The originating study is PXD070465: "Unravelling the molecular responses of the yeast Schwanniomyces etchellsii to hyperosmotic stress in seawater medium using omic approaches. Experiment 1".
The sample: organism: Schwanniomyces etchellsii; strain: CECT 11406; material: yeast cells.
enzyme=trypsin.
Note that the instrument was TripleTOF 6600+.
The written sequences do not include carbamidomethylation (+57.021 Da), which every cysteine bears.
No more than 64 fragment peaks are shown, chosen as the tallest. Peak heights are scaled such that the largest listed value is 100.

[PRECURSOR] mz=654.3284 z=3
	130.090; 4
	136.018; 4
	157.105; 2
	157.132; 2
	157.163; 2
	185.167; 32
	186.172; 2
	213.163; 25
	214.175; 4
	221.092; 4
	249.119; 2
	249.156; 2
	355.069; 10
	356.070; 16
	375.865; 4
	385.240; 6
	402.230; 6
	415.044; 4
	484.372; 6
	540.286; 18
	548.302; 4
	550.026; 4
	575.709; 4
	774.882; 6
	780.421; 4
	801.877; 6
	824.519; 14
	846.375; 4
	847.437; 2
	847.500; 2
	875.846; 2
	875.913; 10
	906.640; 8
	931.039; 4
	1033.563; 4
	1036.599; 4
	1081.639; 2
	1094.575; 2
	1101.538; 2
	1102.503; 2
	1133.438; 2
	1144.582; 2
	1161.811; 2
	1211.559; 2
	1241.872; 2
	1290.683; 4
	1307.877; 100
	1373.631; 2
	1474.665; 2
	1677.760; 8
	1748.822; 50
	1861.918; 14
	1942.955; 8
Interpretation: VLAEEEEQKKEGDVTEK
Chance of being right: 90%
Precursor mass error: -0.2 ppm; Intensity explained: 34%; Precursor neutral mass: 1959.963 Da; Stretches of unproven order: E7-Q8, K9-K17
Peak identities:
1033.563 → y9
1290.683 → y11
774.882 → y13++
1677.760 → y14
1748.822 → y15
1861.918 → y16
213.163 → b2
130.090 → y1-NH3
1144.582 → y10-NH3
185.167 → a2